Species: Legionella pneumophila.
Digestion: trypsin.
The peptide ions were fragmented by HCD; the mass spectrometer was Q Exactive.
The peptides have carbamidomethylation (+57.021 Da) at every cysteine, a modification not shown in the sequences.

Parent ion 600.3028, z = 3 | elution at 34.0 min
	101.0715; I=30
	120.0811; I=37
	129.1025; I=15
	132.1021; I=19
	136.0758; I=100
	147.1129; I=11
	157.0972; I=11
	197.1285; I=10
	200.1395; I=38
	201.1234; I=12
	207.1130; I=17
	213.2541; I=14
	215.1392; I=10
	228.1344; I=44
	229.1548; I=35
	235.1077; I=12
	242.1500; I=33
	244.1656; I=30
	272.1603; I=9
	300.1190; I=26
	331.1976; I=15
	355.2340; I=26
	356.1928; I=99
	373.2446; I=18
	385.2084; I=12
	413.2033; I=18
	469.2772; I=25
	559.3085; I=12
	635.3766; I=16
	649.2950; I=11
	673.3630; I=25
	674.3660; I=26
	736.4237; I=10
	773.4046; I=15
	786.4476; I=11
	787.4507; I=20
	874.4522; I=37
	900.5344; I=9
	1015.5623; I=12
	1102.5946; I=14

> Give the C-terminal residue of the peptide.
Lysine, written K.

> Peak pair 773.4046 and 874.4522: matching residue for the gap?
Gap of 101.0476 observed, consistent with residue mass 101.0477 for threonine (T).

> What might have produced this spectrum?
YAATQNYLTDVDLSPK - 0.99

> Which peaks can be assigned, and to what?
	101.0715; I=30 imm(Q)
	120.0811; I=37 unknown
	129.1025; I=15 y1-H2O
	132.1021; I=19 unknown
	136.0758; I=100 imm(Y)
	147.1129; I=11 y1
	157.0972; I=11 y3-H2O²⁺
	197.1285; I=10 unknown
	200.1395; I=38 unknown
	201.1234; I=12 unknown
	207.1130; I=17 a2
	213.2541; I=14 unknown
	215.1392; I=10 unknown
	228.1344; I=44 unknown
	229.1548; I=35 unknown
	235.1077; I=12 b2
	242.1500; I=33 unknown
	244.1656; I=30 y2
	272.1603; I=9 unknown
	300.1190; I=26 unknown
	331.1976; I=15 y3
	355.2340; I=26 unknown
	356.1928; I=99 unknown
	373.2446; I=18 unknown
	385.2084; I=12 unknown
	413.2033; I=18 int DLSP
	469.2772; I=25 unknown
	559.3085; I=12 y5
	635.3766; I=16 unknown
	649.2950; I=11 b6
	673.3630; I=25 unknown
	674.3660; I=26 unknown
	736.4237; I=10 unknown
	773.4046; I=15 y7
	786.4476; I=11 unknown
	787.4507; I=20 unknown
	874.4522; I=37 y8
	900.5344; I=9 unknown
	1015.5623; I=12 unknown
	1102.5946; I=14 unknown

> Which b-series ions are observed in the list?
b2 and b6.

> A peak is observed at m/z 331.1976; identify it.
m/z 331.1976, ion y3, the last 3 residues (SPK), charge 1+.

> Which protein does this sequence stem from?
Outer membrane protein (JBK99_12835, A0A378KCP8), residues 118 to 133; number of other genes with the same peptide: 3.

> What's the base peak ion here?
The peak at m/z 136.0758 belongs to imm(Y), i.e. the immonium ion of tyrosine.